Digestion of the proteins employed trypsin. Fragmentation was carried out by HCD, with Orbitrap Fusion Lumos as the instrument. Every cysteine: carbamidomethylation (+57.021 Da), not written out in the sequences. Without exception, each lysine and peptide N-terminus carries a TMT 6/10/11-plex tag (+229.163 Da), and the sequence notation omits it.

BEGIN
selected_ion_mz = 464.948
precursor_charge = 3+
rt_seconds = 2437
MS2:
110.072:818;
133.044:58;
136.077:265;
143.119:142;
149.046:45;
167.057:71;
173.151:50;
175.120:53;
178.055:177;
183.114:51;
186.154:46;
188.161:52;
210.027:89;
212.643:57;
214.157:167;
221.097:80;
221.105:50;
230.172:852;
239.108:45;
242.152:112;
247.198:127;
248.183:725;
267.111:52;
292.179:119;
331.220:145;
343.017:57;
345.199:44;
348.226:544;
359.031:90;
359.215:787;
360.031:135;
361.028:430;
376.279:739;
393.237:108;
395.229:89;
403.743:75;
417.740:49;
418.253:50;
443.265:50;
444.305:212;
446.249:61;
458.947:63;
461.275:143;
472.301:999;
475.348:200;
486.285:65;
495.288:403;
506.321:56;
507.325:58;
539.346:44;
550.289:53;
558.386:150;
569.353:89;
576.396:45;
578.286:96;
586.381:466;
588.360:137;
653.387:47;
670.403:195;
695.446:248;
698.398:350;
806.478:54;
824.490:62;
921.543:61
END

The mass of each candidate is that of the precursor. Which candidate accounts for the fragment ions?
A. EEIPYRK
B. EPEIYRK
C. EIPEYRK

C: EIPEYRK.

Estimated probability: 98%
Ion assignments:
immonium Y	136.077
cleaved tag	230.172
a1	331.220
y3++	348.226
b1	359.215
y1	376.279
y4-H2O++	403.743
a2	444.305
prec-H2O+++	458.947
y5++	461.275
b2	472.301
b3	569.353
a4	670.403
y3	695.446
b4	698.398
y4-H2O	806.478
y4	824.490
y5	921.543